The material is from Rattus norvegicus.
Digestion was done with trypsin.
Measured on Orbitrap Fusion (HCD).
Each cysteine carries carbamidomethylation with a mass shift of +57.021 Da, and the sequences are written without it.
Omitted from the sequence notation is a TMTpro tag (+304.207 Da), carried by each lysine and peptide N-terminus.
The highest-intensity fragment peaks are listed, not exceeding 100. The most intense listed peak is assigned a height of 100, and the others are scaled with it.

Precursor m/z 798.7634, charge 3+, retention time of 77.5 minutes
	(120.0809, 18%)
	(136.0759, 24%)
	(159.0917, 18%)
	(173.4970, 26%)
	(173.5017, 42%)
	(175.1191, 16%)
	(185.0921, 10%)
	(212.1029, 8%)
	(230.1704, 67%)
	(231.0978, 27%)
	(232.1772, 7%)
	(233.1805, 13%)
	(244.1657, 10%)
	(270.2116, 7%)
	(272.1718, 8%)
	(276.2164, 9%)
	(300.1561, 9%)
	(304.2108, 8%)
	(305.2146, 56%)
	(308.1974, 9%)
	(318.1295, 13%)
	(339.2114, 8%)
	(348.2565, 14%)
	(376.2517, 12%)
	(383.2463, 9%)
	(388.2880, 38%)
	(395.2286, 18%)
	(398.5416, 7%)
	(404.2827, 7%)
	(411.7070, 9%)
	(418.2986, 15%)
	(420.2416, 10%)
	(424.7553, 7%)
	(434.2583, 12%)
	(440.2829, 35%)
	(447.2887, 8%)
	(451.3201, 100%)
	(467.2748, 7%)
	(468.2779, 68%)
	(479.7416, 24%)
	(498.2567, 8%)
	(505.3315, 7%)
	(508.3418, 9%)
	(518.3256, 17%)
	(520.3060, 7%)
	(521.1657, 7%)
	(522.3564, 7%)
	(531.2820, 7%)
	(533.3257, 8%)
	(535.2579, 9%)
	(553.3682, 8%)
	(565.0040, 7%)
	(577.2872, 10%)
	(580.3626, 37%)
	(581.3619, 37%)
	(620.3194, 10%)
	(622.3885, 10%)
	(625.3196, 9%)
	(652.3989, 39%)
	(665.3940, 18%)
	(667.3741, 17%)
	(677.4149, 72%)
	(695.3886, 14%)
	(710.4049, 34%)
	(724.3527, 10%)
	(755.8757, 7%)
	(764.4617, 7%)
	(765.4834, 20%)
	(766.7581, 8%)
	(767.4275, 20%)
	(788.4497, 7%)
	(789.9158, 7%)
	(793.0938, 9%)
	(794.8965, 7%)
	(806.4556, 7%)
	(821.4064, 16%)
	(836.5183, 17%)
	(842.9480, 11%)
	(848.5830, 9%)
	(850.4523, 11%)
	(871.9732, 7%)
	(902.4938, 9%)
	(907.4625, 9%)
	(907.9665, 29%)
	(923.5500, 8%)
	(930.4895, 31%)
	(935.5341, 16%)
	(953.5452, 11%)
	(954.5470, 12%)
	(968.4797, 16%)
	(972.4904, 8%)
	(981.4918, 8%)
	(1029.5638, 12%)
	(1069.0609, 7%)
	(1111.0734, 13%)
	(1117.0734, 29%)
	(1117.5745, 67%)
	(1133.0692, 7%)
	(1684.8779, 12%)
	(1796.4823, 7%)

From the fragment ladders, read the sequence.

Charge 3+ and m/z 798.7634 put the neutral mass of the precursor at 2393.268 Da.

y ions read from the C-terminal end; the starting point is water plus a proton (19.018):
y1 451.3201: +432.3023 = K(+304.21)
y2 580.3626: +129.0425 = E
y3 695.3886: +115.0260 = D
y 1684.8779: +989.4893 = an unread stretch
What remains between the final y ion and the whole peptide (MH+)? 709.40 = an unread stretch

The b series is read from the N-terminus and starts from a proton (1.007):
b1 468.2779: +467.2706 = Y with the terminal +304.21
b2 581.3619: +113.0840 = L/I
b3 710.4049: +129.0430 = E
b4 767.4275: +57.0226 = G
b5 930.4895: +163.0620 = Y
b6 1029.5638: +99.0743 = V

Joining the ladders at b 1029.5638 and y 695.3886: 670.33 = an unread stretch

Combined: YLEGYV[gap 670.33]DEK. These steps give only the mass of each gap. Each L may be isoleucine.

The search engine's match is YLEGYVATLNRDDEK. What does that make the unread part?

670.33 Da is ATLNRD, whose residues add up to 670.340.
The whole peptide comes to 2393.272 Da, against 2393.268 measured.

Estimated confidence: very high, 99%
Fragment annotation: 451.3201 -> y1, 580.3626 -> y2, 695.3886 -> y3, 1684.8779 -> y12, 842.9480 -> y12^2+, 907.4625 -> y13^2+, 468.2779 -> b1, 581.3619 -> b2, 710.4049 -> b3, 767.4275 -> b4, 930.4895 -> b5, 1029.5638 -> b6, 850.4523 -> b12^2+, 907.9665 -> b13^2+, 972.4904 -> b14^2+, 440.2829 -> a1, 553.3682 -> a2, 902.4938 -> a5, 793.0938 -> parent-NH3^3+, 300.1561 -> internal LEG, 136.0759 -> imm Y, 305.2146 -> intact tag